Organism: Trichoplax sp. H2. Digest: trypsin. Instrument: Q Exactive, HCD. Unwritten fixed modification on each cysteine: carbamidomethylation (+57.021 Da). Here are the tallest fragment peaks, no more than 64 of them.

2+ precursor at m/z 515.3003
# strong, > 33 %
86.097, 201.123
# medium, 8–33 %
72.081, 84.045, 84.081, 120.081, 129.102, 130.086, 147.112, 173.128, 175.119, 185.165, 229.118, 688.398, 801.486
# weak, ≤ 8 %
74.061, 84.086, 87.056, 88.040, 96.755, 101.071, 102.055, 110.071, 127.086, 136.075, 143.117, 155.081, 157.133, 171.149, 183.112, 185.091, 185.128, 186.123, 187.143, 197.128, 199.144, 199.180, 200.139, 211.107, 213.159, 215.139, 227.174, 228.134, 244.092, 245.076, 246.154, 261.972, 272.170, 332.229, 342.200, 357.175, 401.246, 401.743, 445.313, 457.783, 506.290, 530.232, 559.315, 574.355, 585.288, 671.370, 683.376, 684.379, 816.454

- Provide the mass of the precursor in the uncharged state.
  (m/z − 1.00728) × 2 = 1028.586 Da.

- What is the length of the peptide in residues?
  Residues: 9.

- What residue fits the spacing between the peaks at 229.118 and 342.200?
  The distance between the peaks is 113.082, which fits the residue mass of leucine or isoleucine (L/I), 113.084.

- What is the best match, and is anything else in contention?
  DLLNEIGKK (99%)

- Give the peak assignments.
  - 147.112: y1
- 332.229: y3
- 445.313: y4
- 574.355: y5
- 688.398: y6
- 801.486: y7
- 401.246: y7++
- 457.783: y8++
- 229.118: b2
- 342.200: b3
- 585.288: b5
- 129.102: y1-H2O
- 130.086: y1-NH3
- 671.370: y6-NH3
- 211.107: b2-H2O
- 88.040: a1
- 201.123: a2
- 506.290: parent-H2O++
- 186.123: int(GK)
- 199.180: int(LL-CO)
- 200.139: int(LN-CO)
- 227.174: int(LL)
- 228.134: int(LN)
- 244.092: int(NE)
- 357.175: int(LNE)
- 84.045: imm. E-H2O
- 84.081: imm. K-NH3
- 86.097: imm. L/I
- 87.056: imm. N
- 102.055: imm. E

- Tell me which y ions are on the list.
  y1, y3, y4, y5, y6, y7 and y8.

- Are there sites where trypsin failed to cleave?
  Yes: after K8 (1 in all).

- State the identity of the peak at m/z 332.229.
  m/z 332.229 is assigned as y3, that is, the last 3 residues (GKK), charge 1+.